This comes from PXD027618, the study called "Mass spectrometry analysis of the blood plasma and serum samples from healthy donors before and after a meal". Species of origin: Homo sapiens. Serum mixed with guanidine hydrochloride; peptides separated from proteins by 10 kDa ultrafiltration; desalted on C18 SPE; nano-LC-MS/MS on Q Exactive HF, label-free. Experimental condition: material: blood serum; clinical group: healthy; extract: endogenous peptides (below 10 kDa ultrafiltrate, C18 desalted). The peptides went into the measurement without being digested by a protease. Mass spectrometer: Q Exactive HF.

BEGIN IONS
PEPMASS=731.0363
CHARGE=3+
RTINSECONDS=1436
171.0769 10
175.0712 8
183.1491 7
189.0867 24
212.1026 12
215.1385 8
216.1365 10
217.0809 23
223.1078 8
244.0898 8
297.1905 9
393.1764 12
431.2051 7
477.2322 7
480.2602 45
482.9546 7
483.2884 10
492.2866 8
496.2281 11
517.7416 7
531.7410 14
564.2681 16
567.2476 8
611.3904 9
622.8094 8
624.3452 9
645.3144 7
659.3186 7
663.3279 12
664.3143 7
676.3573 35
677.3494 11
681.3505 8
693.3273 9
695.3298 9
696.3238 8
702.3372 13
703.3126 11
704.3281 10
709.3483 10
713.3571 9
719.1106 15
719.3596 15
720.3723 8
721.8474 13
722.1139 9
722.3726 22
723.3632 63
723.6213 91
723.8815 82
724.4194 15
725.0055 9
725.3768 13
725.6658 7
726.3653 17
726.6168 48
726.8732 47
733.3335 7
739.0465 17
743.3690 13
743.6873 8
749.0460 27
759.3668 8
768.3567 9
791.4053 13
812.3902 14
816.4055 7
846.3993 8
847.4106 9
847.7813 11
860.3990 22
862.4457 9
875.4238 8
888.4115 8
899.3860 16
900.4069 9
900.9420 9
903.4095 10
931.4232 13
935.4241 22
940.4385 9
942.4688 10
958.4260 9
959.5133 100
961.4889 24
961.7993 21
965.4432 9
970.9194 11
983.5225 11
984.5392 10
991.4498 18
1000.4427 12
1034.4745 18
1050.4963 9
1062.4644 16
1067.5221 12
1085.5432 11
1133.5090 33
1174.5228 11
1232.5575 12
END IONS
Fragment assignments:
477.23  y4+
564.27  y5+ +S
663.33  y6+ +V
862.45  y8+ +AK
959.51  y9+ +P
480.26  y9++
217.08  b2+ +SE
431.21  b4+ +LT
860.40  b8+
991.45  b9+ +M
496.23  b9++
1062.46  b10+ +A
531.74  b10++
1133.51  b11+ +A
645.31  y6-H2O+
189.09  a2+
1034.47  a10+
297.19  internal-PAK
483.29  internal-PAKVS
611.39  internal-PAKVSK
Proposed sequence: SELTKDDAMAAVPAKVSKNSE
Probability correct: 99%
Other possibilities: none
PTMs: none; Molecular formula: C91H155N25O35S; Error: +1.5 ppm; Matched intensity: 26%; Cleavages seen: 11 of 20; Neutral mass: 2190.087 Da; Order taken from the database: S1-E2, L3-T4, K5-A8, A14-K15, K18-E21